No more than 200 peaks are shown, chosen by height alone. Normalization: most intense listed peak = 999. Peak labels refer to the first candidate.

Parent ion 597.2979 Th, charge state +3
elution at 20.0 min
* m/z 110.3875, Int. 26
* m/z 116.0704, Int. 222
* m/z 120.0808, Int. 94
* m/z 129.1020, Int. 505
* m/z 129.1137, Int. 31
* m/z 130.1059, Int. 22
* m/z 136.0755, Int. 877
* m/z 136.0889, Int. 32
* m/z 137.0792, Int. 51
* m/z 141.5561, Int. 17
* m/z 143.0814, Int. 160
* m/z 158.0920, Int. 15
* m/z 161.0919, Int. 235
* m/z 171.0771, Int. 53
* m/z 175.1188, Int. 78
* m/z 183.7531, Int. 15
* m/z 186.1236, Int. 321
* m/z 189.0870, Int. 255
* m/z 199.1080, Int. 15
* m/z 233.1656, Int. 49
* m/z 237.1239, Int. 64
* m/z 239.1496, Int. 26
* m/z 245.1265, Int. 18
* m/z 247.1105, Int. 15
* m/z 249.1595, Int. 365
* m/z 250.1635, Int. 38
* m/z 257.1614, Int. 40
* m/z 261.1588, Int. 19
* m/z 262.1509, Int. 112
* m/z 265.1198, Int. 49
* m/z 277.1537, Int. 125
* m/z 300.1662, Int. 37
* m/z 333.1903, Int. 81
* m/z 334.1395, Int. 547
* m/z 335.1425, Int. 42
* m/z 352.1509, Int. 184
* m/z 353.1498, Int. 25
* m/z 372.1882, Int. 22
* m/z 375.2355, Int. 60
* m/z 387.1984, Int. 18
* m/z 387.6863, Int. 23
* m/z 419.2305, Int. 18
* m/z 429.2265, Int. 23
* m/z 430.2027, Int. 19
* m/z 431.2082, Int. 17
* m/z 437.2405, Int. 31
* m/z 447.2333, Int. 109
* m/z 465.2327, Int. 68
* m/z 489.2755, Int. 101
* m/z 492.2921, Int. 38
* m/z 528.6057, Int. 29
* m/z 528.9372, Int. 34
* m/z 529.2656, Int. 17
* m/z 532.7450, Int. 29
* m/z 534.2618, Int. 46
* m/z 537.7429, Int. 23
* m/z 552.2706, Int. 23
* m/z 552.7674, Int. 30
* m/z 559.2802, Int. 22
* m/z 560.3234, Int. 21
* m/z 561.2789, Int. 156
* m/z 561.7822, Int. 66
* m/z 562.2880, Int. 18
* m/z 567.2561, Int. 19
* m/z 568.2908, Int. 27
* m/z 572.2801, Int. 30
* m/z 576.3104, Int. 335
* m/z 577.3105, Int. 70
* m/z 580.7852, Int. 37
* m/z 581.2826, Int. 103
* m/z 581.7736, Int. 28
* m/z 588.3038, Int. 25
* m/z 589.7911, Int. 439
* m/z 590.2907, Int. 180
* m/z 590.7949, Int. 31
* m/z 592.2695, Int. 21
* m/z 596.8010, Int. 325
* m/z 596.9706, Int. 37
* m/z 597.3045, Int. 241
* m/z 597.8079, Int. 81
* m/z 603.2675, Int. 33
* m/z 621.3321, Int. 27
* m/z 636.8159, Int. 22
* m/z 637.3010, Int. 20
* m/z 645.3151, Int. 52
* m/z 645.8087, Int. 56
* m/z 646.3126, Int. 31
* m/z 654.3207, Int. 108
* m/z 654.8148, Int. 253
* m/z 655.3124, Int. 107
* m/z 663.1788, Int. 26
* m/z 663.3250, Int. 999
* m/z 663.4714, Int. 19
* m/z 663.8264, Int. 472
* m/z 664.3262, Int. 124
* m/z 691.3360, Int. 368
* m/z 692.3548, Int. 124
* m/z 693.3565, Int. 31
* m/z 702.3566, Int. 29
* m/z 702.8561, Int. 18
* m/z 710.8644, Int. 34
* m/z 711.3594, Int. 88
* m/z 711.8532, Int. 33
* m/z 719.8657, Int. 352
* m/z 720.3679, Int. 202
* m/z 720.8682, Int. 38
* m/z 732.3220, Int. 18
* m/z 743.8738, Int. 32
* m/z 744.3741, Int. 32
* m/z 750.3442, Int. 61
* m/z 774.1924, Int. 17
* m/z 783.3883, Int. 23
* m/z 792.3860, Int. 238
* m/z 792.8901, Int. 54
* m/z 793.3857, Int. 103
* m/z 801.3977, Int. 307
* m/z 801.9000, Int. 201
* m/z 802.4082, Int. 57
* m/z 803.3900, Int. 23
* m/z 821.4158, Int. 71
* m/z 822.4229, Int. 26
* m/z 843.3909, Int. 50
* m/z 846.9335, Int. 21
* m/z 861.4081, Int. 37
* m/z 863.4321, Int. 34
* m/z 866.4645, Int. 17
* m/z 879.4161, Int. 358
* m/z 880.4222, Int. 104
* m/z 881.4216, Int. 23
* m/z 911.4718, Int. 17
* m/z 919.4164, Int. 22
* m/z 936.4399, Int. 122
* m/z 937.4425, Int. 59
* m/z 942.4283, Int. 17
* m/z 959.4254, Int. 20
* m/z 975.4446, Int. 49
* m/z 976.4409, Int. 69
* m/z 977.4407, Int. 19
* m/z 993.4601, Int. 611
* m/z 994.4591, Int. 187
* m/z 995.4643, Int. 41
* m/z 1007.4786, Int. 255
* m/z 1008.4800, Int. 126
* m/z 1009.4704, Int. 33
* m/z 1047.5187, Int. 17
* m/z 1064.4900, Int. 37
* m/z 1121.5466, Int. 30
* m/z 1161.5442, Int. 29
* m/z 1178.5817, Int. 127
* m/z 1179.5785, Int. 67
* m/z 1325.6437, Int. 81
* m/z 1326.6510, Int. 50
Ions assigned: 120.0808 (immonium F), 129.1137 (immonium R), 136.0755 (immonium Y), 137.0792 (immonium Y M+1), 158.0920 (y1-NH3), 161.0919 (a2), 171.0771 (b2-H2O), 175.1188 (y1), 189.0870 (b2), 233.1656 (int IF-CO), 237.1239 (int TY-CO), 245.1265 (y2-NH3), 249.1595 (int YI-CO), 250.1635 (int YI-CO M+1), 261.1588 (int IF), 262.1509 (y2), 265.1198 (int TY), 277.1537 (int YI), 300.1662 (int GKN), 333.1903 (int FGK), 334.1395 (b3-H2O), 335.1425 (b3-H2O M+1), 352.1509 (b3), 375.2355 (y3), 387.1984 (int GKNS), 387.6863 (y7-H2O++), 437.2405 (a4), 447.2333 (b8-H2O++), 465.2327 (b4), 489.2755 (y4), 552.2706 (y10-H2O++), 552.7674 (y10-NH3++), 559.2802 (y5-NH3), 561.2789 (y10++), 561.7822 (y10++ M+1), 562.2880 (y10++ M+2), 576.3104 (y5), 577.3105 (y5 M+1), 580.7852 (y11-H2O++), 581.2826 (y11-NH3++), 589.7911 (y11++), 590.2907 (y11++ M+1), 590.7949 (y11++ M+2), 654.3207 (y12-H2O++), 654.8148 (y12-NH3++), 655.3124 (y12-NH3++ M+1), 663.3250 (y12++), 663.8264 (y12++ M+1), 664.3262 (y12++ M+2), 691.3360 (y6), 710.8644 (y13-H2O++), 711.3594 (y13-NH3++), 719.8657 (y13++), 720.3679 (y13++ M+1), 720.8682 (y13++ M+2), 792.3860 (y7), 793.3857 (y7 M+1), 801.3977 (y14++), 801.9000 (y14++ M+1), 802.4082 (y14++ M+2), 861.4081 (y8-H2O), 879.4161 (y8), 880.4222 (y8 M+1), 881.4216 (y8 M+2), 975.4446 (y9-H2O), 976.4409 (y9-NH3), 977.4407 (y9-NH3 M+1), 993.4601 (y9), 994.4591 (y9 M+1), 995.4643 (y9 M+2), 1121.5466 (y10), 1161.5442 (y11-NH3), 1178.5817 (y11), 1179.5785 (y11 M+1), 1325.6437 (y12), 1326.6510 (y12 M+1)
Peptide call: STYIFGKNSTDSNISR, probability 0.99
Modifications: none
Elemental formula: C76H120N22O28
Precursor error: +4.3 ppm
Matched intensity: 72%
Bond coverage: 14 of 15
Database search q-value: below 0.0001
Taxon: Akkermansia muciniphila
Residues the ladder does not order: S1-T2
Probably co-isolated: GKADEAEGLFR [z=2] - 186.1236 (b2), 257.1614 (b3), 372.1882 (b4), 492.2921 (y4), 621.3321 (y5), 821.4158 (y7), 936.4399 (y8), 1007.4786 (y9)

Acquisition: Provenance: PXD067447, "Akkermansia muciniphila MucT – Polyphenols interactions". This one is from Akkermansia muciniphila ATCC BAA-835. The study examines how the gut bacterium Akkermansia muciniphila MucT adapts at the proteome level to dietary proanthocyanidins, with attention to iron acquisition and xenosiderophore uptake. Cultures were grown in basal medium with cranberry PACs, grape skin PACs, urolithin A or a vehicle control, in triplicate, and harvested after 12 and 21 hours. Experimental condition: strain: MucT (ATCC BAA-835); material: cells; medium: basal medium; treatment: vehicle control; time: 21 h. Peptides were produced with trypsin as the protease. Peptides were fragmented with HCD and the spectra were recorded on Orbitrap Exploris 480.